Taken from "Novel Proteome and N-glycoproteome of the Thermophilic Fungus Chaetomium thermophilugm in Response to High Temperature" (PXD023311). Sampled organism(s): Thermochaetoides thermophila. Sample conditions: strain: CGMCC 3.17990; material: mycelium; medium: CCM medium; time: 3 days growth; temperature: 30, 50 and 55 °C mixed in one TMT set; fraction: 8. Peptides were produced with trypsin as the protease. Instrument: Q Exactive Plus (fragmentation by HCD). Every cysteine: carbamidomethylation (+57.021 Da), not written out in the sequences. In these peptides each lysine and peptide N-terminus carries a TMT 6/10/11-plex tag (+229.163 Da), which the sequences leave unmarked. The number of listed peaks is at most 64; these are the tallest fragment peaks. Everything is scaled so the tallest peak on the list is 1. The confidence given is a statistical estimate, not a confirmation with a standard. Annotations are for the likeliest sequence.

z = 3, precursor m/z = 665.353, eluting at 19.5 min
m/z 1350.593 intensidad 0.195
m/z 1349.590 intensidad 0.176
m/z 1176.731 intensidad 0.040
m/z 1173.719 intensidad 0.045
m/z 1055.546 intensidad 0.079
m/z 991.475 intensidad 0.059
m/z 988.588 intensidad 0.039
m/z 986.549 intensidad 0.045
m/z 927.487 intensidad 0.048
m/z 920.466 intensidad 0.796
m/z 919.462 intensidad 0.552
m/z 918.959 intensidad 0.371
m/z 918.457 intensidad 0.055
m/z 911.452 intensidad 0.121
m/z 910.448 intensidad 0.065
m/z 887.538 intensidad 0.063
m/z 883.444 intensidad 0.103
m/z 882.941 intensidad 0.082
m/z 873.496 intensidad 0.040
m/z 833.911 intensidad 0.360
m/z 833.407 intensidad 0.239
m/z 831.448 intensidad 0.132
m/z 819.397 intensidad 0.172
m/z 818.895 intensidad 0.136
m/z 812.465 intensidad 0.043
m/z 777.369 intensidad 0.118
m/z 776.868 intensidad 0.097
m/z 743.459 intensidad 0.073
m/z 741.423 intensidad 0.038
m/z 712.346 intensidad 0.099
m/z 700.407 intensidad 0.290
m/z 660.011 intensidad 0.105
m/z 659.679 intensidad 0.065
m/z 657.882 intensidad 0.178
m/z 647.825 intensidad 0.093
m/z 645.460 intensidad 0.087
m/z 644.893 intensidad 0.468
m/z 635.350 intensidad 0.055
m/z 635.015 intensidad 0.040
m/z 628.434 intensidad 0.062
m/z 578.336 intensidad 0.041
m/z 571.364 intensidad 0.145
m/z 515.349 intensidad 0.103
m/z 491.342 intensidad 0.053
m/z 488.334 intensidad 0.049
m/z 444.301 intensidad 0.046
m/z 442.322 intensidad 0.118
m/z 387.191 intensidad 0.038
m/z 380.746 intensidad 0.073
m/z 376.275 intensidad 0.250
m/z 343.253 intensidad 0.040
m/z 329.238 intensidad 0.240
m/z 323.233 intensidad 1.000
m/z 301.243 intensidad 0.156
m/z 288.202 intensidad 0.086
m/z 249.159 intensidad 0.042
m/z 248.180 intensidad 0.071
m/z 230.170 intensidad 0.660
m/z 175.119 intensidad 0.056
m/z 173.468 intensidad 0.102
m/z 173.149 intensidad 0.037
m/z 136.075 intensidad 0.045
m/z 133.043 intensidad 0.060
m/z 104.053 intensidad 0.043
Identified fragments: y_3++ at 323.233, cleaved tag at 230.170, y_11++ 13C at 833.911, b_4 at 700.407, y_1 at 376.275, b_1 at 329.238, y_11++ at 833.407, b_9 13C at 1350.593, b_9 at 1349.590, a_1 at 301.243, b_3 at 571.364, b_5 at 831.448, b_2 at 442.322, y_10++ 13C at 777.369, p-NH3+++ 13C at 660.011, y_2-NH3 at 515.349, y_9++ at 712.346, y_10++ at 776.868, y_8++ at 647.825, y_3 at 645.460, y_4++ at 380.746, y_4-NH3 at 743.459, p-NH3+++ at 659.679, y_3-NH3 at 628.434, immonium C(cam) at 133.043, b_6 at 991.475, y_6-NH3 at 986.549, immonium M at 104.053
Matches: {"VIEEMCNEDIRK": 0.99}
Elemental formula: C78[13C]8H146N20[15N]2O27S2
Monoisotopic mass: 1993.0378 Da
Protein's organism: Chaetomium thermophilum